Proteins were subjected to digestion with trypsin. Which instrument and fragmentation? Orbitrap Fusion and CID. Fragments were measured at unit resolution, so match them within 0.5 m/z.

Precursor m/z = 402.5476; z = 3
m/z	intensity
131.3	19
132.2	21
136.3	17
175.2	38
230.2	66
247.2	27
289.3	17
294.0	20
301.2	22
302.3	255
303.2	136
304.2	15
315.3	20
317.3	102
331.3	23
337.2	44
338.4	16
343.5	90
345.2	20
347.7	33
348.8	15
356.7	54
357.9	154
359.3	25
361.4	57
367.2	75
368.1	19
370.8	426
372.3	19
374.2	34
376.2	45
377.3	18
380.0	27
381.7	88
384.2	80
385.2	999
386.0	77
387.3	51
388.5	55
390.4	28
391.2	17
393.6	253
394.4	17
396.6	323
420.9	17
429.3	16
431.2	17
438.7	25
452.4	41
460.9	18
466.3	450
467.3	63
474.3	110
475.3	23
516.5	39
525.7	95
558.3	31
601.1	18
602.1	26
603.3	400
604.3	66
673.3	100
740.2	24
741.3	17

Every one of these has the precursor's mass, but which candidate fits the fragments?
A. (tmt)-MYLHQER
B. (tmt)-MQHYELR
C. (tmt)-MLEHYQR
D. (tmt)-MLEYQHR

The answer is (tmt)-MLEHYQR, option C. Matched fragment ions of the b and y series: 5 for A, 4 for B, 12 for C and 7 for D.

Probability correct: 98%
Labelled peaks:
175.2	y1+
302.3	y4++
303.2	y2+
357.9	y5-H2O++
370.8	b4++
396.6	precursor-H2O+++
452.4	b5++
466.3	y3+
467.3	y3+ iso1
474.3	b2+
475.3	b2+ iso1
603.3	y4+ or b3+